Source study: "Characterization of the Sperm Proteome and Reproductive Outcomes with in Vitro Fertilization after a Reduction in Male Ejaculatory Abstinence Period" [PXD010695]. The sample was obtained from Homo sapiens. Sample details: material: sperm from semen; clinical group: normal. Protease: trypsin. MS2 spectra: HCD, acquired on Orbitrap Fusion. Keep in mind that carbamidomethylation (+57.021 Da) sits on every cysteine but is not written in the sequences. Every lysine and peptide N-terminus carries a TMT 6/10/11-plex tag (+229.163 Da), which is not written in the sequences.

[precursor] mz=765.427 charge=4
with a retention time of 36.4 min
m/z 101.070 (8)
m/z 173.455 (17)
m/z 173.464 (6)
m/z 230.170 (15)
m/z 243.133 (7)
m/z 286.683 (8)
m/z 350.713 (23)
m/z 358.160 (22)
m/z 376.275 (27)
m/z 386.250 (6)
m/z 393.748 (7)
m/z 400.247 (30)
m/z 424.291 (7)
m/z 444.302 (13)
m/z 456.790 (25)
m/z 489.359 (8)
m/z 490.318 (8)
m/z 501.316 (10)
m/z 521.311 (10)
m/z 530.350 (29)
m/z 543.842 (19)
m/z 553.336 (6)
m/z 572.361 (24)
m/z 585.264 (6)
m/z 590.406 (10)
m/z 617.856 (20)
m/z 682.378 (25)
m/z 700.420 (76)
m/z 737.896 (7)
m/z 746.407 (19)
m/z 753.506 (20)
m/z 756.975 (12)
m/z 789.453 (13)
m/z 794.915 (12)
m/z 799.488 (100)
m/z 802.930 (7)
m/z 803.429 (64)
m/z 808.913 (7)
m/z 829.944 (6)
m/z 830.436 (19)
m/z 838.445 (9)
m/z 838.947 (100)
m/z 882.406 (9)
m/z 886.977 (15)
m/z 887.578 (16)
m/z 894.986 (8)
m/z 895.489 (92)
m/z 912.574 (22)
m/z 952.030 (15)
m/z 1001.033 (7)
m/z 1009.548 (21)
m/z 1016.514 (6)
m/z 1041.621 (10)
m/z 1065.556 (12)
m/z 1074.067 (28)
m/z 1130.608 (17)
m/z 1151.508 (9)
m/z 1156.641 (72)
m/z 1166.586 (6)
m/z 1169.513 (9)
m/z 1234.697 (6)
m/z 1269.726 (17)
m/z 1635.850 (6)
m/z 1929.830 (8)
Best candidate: TIQQVIEDIIANQEEEEKNK, probability 99%
Modifications: only the fixed ones
Bond coverage: 17 of 19
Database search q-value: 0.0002
Protein: Dynein regulatory complex protein 11 (IQCA1, Q86XH1)
Location: 334-353
Residues the ladder does not order: T1-I2
Explained peaks: y1 (376.275), y2 (490.318), y3++ (424.291), y5++ (553.336), y6 (1234.697), y6++ (617.856), y7++ (682.378), y8++ (746.407), y9++ (803.429), y10++ (838.947), y11++ (895.489), y12++ (952.030), y13++ (1009.548), y14++ (1074.067), y15++ (1130.608), b2 (444.302), b3 (572.361), b4 (700.420), b5 (799.488), b6 (912.574), b7 (1041.621), b8 (1156.641), b9 (1269.726), y8-NH3++ (737.896), y9-NH3++ (794.915), y10-H2O++ (829.944), y10-NH3++ (830.436), y11-NH3++ (886.977), y13-NH3++ (1001.033), y14-NH3++ (1065.556), int. IE (243.133), int. IED (358.160), imm. Q (101.070), whole tag (230.170)